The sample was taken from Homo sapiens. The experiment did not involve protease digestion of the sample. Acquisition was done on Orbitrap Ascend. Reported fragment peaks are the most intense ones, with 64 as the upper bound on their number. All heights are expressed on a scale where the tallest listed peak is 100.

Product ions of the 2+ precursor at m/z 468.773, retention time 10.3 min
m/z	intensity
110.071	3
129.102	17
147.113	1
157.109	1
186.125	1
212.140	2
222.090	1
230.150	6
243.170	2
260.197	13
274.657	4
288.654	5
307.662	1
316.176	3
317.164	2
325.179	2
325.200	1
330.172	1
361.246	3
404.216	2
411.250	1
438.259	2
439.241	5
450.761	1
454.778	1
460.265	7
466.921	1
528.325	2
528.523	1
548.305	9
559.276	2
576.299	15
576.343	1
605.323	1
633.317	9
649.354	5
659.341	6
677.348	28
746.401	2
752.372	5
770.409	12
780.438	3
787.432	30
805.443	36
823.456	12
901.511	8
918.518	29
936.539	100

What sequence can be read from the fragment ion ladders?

From precursor m/z 468.773 and charge 2+, the neutral mass comes to 935.531 Da.

Start at 19.018 (water plus a proton) and follow the y series from the C-terminus:
y2 260.197: +241.179 = a gap (could be K + L/I, in either order)
y3 361.246: +101.049 = T
y ion 780.438: +419.192 = residues not identified by this step
From the final y ion to the whole peptide (MH+): 156.10 = R

b series from the N-terminal end, starting value H+ (1.007):
b ion 325.200: +324.193 = residues not identified by this step
b ion 439.241: +114.041 = N
b ion 576.299: +137.058 = H
b ion 677.348: +101.049 = T
b ion 805.443: +128.095 = K
Step from the final b ion to the whole peptide (MH+ - H2O): 113.09 = L/I

The complement of y 780.438 lies 168.09 from b 325.200: a gap (could be A + P, in either order)

Result: R<gap 168.09>NHTKL, incomplete where a mass is shown. L stands for leucine or isoleucine, which have the same mass.

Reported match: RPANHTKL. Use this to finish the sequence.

168.09: PA, 168.090 by calculation
Its calculated mass is 935.530 Da, and the precursor gives 935.531.

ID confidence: 0.99
Labelled peaks:
imm. H: 110.071
y(2)-NH3: 243.170
y(2): 260.197
b(5)(2+): 288.654
b(3): 325.200
b(6)-H2O(2+): 330.172
y(3): 361.246
b(4): 439.241
a(5): 548.305
b(5)-NH3: 559.276
b(5): 576.299
a(6): 649.354
b(6)-H2O: 659.341
b(6): 677.348
y(7): 780.438
b(7)-H2O: 787.432
b(7): 805.443
precursor: 936.539